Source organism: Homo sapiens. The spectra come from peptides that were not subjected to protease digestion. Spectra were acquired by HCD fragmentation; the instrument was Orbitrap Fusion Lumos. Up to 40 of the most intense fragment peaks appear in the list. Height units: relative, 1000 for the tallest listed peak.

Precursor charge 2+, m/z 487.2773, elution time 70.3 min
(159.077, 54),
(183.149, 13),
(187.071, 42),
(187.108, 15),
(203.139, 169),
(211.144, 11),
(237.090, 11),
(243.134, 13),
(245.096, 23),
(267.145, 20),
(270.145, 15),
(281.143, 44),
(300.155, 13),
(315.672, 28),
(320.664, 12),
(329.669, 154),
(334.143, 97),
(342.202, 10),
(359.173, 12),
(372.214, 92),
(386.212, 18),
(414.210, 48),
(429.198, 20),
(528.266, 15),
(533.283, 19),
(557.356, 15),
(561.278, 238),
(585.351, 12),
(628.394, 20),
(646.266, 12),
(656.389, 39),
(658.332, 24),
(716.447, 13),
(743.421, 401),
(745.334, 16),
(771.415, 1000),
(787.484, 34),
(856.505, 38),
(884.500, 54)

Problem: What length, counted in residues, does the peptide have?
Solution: A total of 9 residues.

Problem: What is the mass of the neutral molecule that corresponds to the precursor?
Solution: 972.540 Da, found by subtracting 1.00728 from the m/z and multiplying the difference by 2.

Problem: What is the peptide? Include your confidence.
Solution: DAARFPIIA
Estimated probability: 99%

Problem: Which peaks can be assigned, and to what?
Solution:
a2 159.08
PI-CO internal 183.15
b2 187.07
y2 203.14
PI internal 211.14
b5²⁺ 281.14
b6-H2O²⁺ 320.66
b6²⁺ 329.67
b7²⁺ 386.21
b4 414.21
a5 533.28
b5 561.28
b6 658.33
y6 716.45
a7 743.42
b7 771.42
y7 787.48
a8 856.51
b8 884.50

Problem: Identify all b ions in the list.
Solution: b2, b4, b5, b6, b7 and b8.

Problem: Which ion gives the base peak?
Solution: m/z 771.415 is b7: the first 7 residues (DAARFPI), charge 1+.